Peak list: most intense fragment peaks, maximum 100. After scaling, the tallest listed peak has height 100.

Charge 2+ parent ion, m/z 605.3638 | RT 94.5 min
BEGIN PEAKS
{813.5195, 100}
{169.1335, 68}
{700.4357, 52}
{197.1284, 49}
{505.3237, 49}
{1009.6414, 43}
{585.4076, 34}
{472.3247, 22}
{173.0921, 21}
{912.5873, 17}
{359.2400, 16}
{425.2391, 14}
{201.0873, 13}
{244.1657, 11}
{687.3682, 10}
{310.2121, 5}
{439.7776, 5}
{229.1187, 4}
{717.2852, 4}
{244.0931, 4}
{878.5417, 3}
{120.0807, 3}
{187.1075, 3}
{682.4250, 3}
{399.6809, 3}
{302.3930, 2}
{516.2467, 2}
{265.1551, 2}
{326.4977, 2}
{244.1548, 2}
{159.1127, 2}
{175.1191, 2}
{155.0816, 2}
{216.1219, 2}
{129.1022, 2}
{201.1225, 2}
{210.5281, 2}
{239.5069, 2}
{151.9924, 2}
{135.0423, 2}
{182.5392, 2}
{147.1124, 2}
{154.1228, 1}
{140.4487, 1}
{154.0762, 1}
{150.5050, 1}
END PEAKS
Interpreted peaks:
y3 +ARL: 359.2400
y4 +L: 472.3247
y5 +L: 585.4076
y6 +D: 700.4357
y7 +L: 813.5195
y8 +V: 912.5873
y9 +P: 1009.6414
y9++: 505.3237
b2 +AE: 201.0873
y6-H2O: 682.4250
a2: 173.0921
int(PV-CO): 169.1335
int(PV): 197.1284
int(LD-CO): 201.1225
int(LD): 229.1187
int(PVL): 310.2121
int(PVLD): 425.2391
Peptide candidates:
* AEPVLDLLARL [near certain, 99%]
Elemental formula: C55H96N14O16
Backbone bonds with an ion: 7 of 10
Source protein: Cysteine hydrolase (THSYN_20640, A0A2K8UC47)
Position in protein: 212-222
Protein's organism: Candidatus Thiodictyon
Measured neutral mass: 1208.713 Da

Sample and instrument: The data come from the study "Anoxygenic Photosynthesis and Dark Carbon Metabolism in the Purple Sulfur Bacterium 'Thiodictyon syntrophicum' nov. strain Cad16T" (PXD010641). Sample origin: Candidatus Thiodictyon syntrophicum str. Cad16. Sample conditions: strain: Cad16T; genome: GCA_002813775.1; material: cells from in situ dialysis bag culture; medium: autotrophic Pfennig's medium II; setting: Lake Cadagno chemocline, in situ. Protein cleavage by trypsin. Mass spectrometer: Q Exactive. Fragmentation method: HCD.